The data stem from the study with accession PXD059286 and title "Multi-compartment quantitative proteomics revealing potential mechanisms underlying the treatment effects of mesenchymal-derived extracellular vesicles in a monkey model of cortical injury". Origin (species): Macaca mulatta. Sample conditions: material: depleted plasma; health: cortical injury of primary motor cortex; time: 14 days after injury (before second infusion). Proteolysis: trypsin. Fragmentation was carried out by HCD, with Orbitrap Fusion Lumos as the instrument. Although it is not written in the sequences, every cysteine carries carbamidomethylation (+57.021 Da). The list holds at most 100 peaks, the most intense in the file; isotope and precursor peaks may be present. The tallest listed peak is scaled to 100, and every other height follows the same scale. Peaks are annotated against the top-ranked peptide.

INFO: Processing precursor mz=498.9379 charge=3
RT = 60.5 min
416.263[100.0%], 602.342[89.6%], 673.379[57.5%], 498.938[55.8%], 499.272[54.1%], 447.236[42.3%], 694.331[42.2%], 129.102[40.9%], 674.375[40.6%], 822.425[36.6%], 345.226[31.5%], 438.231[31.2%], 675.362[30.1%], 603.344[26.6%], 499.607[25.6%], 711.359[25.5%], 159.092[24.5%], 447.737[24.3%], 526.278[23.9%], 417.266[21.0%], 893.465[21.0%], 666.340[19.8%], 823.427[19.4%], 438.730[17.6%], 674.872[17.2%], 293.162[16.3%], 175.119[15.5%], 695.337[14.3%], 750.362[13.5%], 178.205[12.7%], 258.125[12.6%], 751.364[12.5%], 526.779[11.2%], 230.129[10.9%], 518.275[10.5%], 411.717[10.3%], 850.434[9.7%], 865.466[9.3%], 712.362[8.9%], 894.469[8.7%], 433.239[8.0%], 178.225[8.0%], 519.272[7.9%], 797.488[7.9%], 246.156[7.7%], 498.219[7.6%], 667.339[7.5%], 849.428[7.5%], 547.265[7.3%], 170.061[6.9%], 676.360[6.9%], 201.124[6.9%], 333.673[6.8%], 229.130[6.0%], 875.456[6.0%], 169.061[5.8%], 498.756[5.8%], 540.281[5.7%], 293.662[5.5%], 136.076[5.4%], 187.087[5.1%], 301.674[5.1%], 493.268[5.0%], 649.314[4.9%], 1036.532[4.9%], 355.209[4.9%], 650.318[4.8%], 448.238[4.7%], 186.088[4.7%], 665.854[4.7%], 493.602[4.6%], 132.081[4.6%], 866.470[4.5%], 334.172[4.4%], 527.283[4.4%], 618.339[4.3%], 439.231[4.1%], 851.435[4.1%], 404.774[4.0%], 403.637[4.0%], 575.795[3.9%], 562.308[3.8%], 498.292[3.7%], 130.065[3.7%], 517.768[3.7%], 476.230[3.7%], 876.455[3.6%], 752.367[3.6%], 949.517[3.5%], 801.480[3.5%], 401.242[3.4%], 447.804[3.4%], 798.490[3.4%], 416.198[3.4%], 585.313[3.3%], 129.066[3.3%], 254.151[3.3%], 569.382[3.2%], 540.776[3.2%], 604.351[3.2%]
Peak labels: 175.119 y1 +R, 246.156 y2 +A, 345.226 y3 +V, 416.263 y4 +A, 602.342 y5 +W, 301.674 y5 2+, 673.379 y6 +A, 801.480 y7 +K, 401.242 y7 2+, 476.230 b4, 547.265 b5 +A, 694.331 b6 +F, 822.425 b7 +K, 411.717 b7 2+, 893.465 b8 +A, 447.236 b8 2+, 540.281 b9 2+ +W, 575.795 b10 2+ +A, 229.130 y2-NH3, 585.313 y5-NH3, 293.162 y5-NH3 2+, 665.854 y12-NH3 2+, 187.087 b2-H2O, 875.456 b8-H2O, 438.231 b8-H2O 2+, 519.272 a5, 666.340 a6, 865.466 a8, 498.938 precursor 3+, 230.129 internal AW-CO, 258.125 internal AW, 159.092 imm(W), 293.662 y5-NH3 2+ isotope, 417.266 y4 isotope, 438.730 b8-H2O 2+ isotope, 439.231 b8-H2O 2+ 2nd isotope, 447.737 b8 2+ isotope, 448.238 b8 2+ 2nd isotope, 499.272 precursor 3+ isotope, 499.607 precursor 3+ 2nd isotope, 603.344 y5 isotope, 604.351 y5 2nd isotope, 667.339 a6 isotope, 695.337 b6 isotope, 823.427 b7 isotope, 866.470 a8 isotope, 876.455 b8-H2O isotope, 894.469 b8 isotope
Proposed peptide: FGDRAFKAWAVAR (very strong)
Modifications: none
Mass error: +1.8 ppm
Cleavages seen: 9 of 12
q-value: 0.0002
Neutral mass: 1493.792 Da
Residues the ladder does not order: F1-R4
Probably mixed in: GQGTLSVVTMYHAK (3+), giving 186.088 b2, 355.209 y3, 518.275 y4, 649.314 y5, 750.362 y6, 849.428 y7